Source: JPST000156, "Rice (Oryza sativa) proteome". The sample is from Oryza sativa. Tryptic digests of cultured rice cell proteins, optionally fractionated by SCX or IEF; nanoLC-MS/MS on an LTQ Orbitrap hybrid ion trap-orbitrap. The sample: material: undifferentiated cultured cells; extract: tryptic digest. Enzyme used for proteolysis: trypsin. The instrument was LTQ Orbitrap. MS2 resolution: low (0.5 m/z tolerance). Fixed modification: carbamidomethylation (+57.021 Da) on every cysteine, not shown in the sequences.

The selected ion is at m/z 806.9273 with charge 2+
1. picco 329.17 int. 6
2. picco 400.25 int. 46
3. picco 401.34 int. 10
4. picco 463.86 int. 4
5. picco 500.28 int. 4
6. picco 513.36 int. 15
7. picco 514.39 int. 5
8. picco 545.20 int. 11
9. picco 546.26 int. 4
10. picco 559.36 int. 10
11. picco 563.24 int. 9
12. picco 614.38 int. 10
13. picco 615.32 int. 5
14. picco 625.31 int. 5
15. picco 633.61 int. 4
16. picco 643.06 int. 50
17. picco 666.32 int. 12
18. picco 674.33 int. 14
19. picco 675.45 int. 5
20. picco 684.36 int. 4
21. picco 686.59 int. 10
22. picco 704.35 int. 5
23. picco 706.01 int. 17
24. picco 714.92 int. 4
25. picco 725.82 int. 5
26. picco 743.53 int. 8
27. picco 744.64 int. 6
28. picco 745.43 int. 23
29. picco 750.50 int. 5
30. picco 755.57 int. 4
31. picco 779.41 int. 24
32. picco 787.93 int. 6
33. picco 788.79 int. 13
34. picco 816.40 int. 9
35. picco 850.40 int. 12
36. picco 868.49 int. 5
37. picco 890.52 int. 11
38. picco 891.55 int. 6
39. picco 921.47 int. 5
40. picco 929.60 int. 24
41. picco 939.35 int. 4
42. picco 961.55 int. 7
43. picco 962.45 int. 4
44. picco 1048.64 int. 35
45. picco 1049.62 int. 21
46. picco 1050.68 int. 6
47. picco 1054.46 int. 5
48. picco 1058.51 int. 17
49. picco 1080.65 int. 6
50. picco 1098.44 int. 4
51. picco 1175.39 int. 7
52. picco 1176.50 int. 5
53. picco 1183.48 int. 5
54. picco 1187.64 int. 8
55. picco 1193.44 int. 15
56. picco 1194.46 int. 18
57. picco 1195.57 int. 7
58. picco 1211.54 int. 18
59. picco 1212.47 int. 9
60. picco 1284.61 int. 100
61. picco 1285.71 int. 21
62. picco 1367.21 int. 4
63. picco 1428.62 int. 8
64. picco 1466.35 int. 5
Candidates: {"LAGSPEEIAADEALVK": "confident"}
Precursor error: +2.8 ppm
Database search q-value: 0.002
Fragment assignments: 329.17 (b4), 559.36 (y5), 643.06 (y12++), 666.32 (b7-H2O), 674.33 (y6), 675.45 (y6 isotope), 684.36 (b7), 686.59 (y13++), 706.01 (y14-H2O++), 714.92 (y14++), 745.43 (y7), 750.50 (y15++), 779.41 (b8-H2O), 816.40 (y8), 850.40 (b9-H2O), 868.49 (b9), 921.47 (b10-H2O), 929.60 (y9), 939.35 (b10), 1054.46 (b11), 1058.51 (y10), 1183.48 (b12), 1187.64 (y11), 1284.61 (y12), 1285.71 (y12 isotope), 1428.62 (y14)